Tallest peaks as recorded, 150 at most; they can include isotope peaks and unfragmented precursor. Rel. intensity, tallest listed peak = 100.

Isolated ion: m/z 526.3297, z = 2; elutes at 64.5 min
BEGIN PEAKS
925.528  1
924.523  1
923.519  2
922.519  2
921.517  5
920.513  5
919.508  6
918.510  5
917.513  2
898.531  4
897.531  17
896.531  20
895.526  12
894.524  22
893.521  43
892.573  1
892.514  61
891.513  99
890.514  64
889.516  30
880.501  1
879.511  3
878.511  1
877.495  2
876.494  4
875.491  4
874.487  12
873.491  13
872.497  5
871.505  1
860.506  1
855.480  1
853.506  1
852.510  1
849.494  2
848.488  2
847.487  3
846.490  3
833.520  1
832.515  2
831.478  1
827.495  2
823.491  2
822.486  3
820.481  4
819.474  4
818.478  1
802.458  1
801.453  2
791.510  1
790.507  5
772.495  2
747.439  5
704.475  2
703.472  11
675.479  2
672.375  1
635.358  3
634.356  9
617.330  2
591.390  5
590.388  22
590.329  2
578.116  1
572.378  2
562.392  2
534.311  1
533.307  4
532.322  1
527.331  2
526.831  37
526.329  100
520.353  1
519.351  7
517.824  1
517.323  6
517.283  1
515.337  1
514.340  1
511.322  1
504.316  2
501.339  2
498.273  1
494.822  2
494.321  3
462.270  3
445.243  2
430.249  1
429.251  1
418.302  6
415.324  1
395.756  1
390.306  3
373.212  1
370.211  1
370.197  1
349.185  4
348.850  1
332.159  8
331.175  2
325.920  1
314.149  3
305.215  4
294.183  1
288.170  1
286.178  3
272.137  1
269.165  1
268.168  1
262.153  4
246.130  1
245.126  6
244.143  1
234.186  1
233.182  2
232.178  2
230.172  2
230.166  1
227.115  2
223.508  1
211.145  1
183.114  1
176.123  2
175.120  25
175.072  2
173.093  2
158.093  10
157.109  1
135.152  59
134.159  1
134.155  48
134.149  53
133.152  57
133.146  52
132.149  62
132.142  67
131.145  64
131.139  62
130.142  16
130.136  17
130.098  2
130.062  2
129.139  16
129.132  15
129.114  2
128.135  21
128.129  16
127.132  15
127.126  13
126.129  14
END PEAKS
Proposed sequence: (tmtpro)-LTALSSR - 0.99
PTMs: a TMTpro tag on the N-terminus
Precursor mass error: +8.6 ppm
Cleavages seen: 6 of 6
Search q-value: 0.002
Protein: Liprin-alpha-2 (Ppfia2, Q8BSS9)
Position in protein: 291-297
Order not fixed by the main ion series: none
Assignments:
526.329 → parent^2
132.142 → reporter
131.145 → reporter
131.139 → reporter
132.149 → reporter
135.152 → reporter
133.152 → reporter
134.149 → reporter
133.146 → reporter
134.155 → reporter
526.831 → parent^2 M+1
175.120 → y_1
590.388 → b_3
128.135 → reporter
130.136 → reporter
130.142 → reporter
128.129 → reporter
129.139 → reporter
127.132 → reporter
129.132 → reporter
126.129 → reporter
127.126 → reporter
703.472 → b_4
158.093 → y_1-NH3
634.356 → y_6
332.159 → y_3-NH3
519.351 → b_2
245.126 → y_2-NH3
418.302 → b_1
517.323 → parent-H2O^2
591.390 → b_3 M+1
790.507 → b_5
533.307 → y_5
262.153 → y_2
305.215 → intact tag
349.185 → y_3
390.306 → a_1
462.270 → y_4
635.358 → y_6 M+1
286.178 → internal-TAL
675.479 → a_4
501.339 → b_2-H2O
772.495 → b_5-H2O
572.378 → b_3-H2O
445.243 → y_4-NH3
527.331 → parent^2 M+2
562.392 → a_3
704.475 → b_4 M+1
617.330 → y_6-NH3
331.175 → y_3-H2O
176.123 → y_1 M+1
129.114 → immonium R
134.159 → reporter
791.510 → b_5 M+1
517.824 → parent-H2O^2 M+1
534.311 → y_5 M+1
268.168 → internal-TAL-H2O
157.109 → y_1-H2O
520.353 → b_2 M+1
373.212 → internal-TALS
244.143 → y_2-H2O
246.130 → y_2-NH3 M+1

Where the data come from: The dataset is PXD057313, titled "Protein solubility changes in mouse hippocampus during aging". This sample is of Mus musculus origin. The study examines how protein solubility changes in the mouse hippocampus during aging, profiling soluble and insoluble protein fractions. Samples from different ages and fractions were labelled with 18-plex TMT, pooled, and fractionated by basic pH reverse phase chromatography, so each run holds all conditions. Recorded for this sample: run type: fraction series; material: hippocampus; fraction: 9. Cleavage enzyme: trypsin. The mass spectrometer used was Orbitrap Exploris 480, with HCD as the fragmentation method.